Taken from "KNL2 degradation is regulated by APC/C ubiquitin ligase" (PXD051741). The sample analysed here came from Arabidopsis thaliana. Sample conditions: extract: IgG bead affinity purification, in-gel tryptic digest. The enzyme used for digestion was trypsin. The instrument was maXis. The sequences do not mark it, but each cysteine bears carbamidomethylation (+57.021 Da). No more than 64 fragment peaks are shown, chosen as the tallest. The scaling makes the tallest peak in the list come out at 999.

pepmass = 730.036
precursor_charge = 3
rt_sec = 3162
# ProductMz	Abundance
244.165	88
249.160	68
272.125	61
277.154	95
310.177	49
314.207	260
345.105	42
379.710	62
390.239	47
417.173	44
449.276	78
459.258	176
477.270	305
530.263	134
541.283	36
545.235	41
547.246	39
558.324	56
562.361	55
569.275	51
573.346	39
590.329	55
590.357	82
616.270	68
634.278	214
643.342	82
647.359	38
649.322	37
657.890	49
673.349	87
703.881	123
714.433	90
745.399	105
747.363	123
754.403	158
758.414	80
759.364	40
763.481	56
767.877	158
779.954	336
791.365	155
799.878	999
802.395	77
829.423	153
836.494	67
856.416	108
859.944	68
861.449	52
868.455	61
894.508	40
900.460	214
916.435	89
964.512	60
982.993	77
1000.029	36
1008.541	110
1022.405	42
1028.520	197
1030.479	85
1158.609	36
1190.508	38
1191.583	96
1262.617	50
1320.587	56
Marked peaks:
ion	m/z
y2	244.17
y4	459.26
y5	558.32
y6	673.35
y7	802.40
y8	916.44
y9	1030.48
y12^2	649.32
y15^2	799.88
y16^2	856.42
b3	314.21
b4	477.27
b5	590.36
y15-CH4SO^2	767.88
y15-NH3^2	791.37
a4	449.28
a5	562.36
internal ILY	390.24
internal PGM(+15.99)GPL	569.28
Interpretation: SILYIPGM(+15.99)GPLNNEDVTNPK (0.99)
PTMs: oxidation on M8
Chemical formula: C96H154N24O32S
Calculated monoisotopic mass: 2187.0882 Da
Intensity explained: 44%
Bond coverage: 11 of 19
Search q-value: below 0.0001
Observed mass: 2187.086 Da
Order taken from the database: S1-L3, P6-M8, G9-L11, T17-N18, P19-K20